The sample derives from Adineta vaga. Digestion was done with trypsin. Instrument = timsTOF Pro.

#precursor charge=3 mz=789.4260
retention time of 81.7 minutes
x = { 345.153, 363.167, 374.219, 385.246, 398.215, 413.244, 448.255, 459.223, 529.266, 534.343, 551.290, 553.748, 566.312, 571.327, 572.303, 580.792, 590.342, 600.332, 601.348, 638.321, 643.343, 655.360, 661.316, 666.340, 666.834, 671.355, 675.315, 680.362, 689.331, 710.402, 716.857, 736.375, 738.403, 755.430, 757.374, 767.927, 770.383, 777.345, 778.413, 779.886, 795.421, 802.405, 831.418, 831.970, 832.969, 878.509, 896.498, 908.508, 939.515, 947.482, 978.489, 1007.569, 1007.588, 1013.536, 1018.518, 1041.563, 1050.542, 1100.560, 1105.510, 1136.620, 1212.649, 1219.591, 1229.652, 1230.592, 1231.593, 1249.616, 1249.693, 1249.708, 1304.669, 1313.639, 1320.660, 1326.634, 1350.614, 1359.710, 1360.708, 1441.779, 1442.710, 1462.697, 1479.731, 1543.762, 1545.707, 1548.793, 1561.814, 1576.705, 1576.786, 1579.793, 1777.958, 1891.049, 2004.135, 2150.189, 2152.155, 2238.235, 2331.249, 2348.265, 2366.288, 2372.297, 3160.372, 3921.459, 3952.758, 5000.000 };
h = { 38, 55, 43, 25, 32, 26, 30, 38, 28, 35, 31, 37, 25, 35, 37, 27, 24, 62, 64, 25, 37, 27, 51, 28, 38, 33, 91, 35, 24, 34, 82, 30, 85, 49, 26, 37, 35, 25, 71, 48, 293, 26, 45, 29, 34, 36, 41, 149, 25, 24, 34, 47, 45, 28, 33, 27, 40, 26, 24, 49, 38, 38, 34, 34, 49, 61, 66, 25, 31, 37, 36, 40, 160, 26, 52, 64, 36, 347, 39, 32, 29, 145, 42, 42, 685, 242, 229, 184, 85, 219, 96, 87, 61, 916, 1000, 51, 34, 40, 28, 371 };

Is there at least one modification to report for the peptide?
None.

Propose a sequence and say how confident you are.
QSFLIDKDAVLEVLGHNIAQR (highly likely, 90%)

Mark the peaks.
345.153 b3-H2O | 363.167 b3 | 374.219 y3 | 398.215 y7²⁺ | 459.223 b4-NH3 | 571.327 b5-H2O | 572.303 b5-NH3 | 601.348 y5 | 671.355 b12-H2O²⁺ | 680.362 b12²⁺ | 710.402 y13²⁺ | 738.403 y6 | 767.927 y14²⁺ | 795.421 y7 | 831.970 y15²⁺ | 908.508 y8 | 947.482 b8 | 1007.569 y9 | 1018.518 b9 | 1100.560 b10-NH3 | 1136.620 y10 | 1212.649 b11-H2O | 1249.708 y11 | 1359.710 b12 | 1441.779 b13-NH3 | 1777.958 y16 | 1891.049 y17 | 2004.135 y18 | 2238.235 y20 | 2366.288 prec

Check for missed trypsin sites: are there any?
1: after K7.

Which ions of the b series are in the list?
b3, b8, b9 and b12.

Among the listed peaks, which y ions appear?
y3, y5, y6, y7, y8, y9, y10, y11, y13, y14, y15, y16, y17, y18 and y20.

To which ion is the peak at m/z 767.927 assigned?
Peak at m/z 767.927, assigned y14²⁺: the last 14 residues (DAVLEVLGHNIAQR), charge 2+.